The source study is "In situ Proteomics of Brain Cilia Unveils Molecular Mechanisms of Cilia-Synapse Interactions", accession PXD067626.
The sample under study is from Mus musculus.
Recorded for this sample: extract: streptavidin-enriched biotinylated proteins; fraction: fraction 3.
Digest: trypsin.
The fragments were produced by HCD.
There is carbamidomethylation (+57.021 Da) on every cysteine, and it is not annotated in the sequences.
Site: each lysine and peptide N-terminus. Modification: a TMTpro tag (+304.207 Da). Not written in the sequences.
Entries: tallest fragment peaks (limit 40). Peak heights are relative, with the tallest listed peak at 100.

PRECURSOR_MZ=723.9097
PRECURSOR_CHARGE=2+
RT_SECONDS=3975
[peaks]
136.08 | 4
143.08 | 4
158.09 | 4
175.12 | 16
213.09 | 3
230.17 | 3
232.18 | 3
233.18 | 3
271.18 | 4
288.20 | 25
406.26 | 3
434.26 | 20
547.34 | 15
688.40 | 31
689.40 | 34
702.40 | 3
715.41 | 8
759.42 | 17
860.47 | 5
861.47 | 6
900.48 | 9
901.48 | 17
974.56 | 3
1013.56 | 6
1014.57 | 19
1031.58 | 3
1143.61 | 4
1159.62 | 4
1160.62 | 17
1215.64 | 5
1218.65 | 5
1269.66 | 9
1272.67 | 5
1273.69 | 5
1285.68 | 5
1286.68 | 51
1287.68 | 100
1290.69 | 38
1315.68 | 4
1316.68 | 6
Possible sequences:
- ELPDTLGELR - very strong, 99%
Molecular formula: C57[13C]7H108N14[15N]2O21
Share of listed intensity explained: 30%
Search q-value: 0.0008
From protein: E3 ubiquitin-protein ligase LRSAM1 (Lrsam1, Q80ZI6)
Protein's organism: Mus musculus
Neutral mass: 1445.805 Da
Fragment ions:
mz,ion
175.12,y1+ +R
288.20,y2+ +L
688.40,y6+
900.48,y8+ +PD
1013.56,y9+ +L
434.26,b1+ +E
547.34,b2+ +L
759.42,b4+ +PD
860.47,b5+ +T
1159.62,b8+ +LGE
158.09,y1-NH3+
271.18,y2-NH3+
406.26,a1+